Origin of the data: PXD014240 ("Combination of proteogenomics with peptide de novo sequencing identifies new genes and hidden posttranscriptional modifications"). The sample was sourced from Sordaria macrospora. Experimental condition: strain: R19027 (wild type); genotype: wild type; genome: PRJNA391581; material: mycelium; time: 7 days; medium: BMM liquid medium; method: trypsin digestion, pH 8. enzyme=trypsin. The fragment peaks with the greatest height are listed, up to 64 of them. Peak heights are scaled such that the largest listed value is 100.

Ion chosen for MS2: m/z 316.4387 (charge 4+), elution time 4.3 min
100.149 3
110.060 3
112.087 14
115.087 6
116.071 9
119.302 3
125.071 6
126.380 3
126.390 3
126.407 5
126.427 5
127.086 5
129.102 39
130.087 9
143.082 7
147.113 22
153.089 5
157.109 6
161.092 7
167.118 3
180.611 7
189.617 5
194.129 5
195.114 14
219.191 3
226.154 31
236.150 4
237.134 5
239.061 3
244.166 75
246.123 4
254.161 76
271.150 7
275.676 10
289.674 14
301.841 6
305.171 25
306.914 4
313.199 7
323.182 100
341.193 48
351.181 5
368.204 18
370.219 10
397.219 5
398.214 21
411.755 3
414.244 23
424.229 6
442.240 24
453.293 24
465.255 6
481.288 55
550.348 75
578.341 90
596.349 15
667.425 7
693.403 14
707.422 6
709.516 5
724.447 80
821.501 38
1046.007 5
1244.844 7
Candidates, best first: {"RPSTPGGRPIPK": "99%"}
Elemental formula: C55H95N19O15
Monoisotopic mass: 1261.7255 Da
Share of listed intensity explained: 63%
Cleavages seen: 7 of 11
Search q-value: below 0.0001
Species: Sordaria macrospora
Measured neutral mass: 1261.726 Da
Identified fragments:
b3-H2O 323.18
internal PGGRPI 578.34
y7 724.45
b2 254.16
y2 244.17
b3 341.19
y1-H2O 129.10
y8 821.50
y2-H2O 226.15
b4 442.24
a4 414.24
y1 147.11
internal PGGR 368.20
imm. R-NH3 112.09
y1-NH3 130.09
internal GGR 271.15
y6 667.43
a3 313.20
y7-NH3 707.42
b4-H2O 424.23
internal PGGRP 465.26
b2-NH3 237.13
b2-H2O 236.15